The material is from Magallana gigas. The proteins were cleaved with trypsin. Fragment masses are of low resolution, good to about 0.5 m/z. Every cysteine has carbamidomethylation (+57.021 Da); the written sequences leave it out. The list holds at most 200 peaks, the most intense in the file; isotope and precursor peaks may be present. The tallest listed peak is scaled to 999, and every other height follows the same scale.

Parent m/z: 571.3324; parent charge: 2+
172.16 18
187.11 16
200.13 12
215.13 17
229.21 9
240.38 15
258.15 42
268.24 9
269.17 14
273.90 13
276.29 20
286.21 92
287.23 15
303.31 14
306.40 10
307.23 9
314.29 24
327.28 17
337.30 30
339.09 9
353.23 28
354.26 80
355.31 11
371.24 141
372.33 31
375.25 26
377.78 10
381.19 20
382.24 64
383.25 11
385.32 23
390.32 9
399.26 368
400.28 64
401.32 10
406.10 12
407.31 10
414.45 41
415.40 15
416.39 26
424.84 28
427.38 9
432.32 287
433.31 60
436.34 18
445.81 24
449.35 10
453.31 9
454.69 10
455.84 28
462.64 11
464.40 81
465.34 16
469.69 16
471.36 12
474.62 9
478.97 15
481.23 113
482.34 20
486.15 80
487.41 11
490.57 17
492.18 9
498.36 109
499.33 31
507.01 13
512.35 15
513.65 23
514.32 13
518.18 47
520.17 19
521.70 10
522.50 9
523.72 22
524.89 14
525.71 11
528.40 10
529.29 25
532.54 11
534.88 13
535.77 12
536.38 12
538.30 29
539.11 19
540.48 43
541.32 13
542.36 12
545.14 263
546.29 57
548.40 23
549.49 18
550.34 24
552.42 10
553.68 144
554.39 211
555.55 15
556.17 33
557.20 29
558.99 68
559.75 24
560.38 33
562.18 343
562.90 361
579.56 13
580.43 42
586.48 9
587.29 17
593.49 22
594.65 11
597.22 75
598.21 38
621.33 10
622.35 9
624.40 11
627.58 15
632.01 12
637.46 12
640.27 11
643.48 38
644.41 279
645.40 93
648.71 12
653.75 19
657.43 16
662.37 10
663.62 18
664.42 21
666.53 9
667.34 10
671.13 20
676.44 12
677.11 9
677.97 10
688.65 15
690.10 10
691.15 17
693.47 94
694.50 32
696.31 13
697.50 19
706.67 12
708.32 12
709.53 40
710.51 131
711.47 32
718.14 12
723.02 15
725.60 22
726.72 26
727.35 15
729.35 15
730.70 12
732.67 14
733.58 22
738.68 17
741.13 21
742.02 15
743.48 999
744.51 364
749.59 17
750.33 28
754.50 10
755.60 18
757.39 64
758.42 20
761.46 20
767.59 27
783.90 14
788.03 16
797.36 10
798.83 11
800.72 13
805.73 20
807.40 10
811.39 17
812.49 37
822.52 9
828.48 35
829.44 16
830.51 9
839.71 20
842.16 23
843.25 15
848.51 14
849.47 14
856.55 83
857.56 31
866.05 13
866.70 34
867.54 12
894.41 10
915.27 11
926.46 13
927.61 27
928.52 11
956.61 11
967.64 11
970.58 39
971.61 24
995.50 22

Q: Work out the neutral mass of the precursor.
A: Evaluating 2 × (m/z − 1.00728) gives 1140.650 Da.

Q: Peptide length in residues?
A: Peptide length = 11 residues.

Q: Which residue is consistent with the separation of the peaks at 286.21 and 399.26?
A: The residue mass of leucine or isoleucine (L/I) is 113.08, which matches the gap of 113.05.

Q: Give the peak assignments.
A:
375.25	y3
432.32	y4
644.41	y6
743.48	y7
856.55	y8
970.58	y9
286.21	b3
399.26	b4
498.36	b5
710.51	b7
767.59	b8
995.50	b10
382.24	b4-17
481.23	b5-17
580.43	b6-17
693.47	b7-17
371.24	a4
562.18	precursor-18^2
383.25	b4-17 isotope
400.28	b4 isotope
433.31	y4 isotope
482.34	b5-17 isotope
499.33	b5 isotope
645.40	y6 isotope
694.50	b7-17 isotope
711.47	b7 isotope
744.51	y7 isotope
857.56	y8 isotope
971.61	y9 isotope

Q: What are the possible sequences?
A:
#1 GNNIVVLGVEK, near certain

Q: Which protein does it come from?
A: Proteasome subunit alpha type (CGI_10025667, K1R6F1), residues 39 to 49; number of other genes with the same peptide: 1.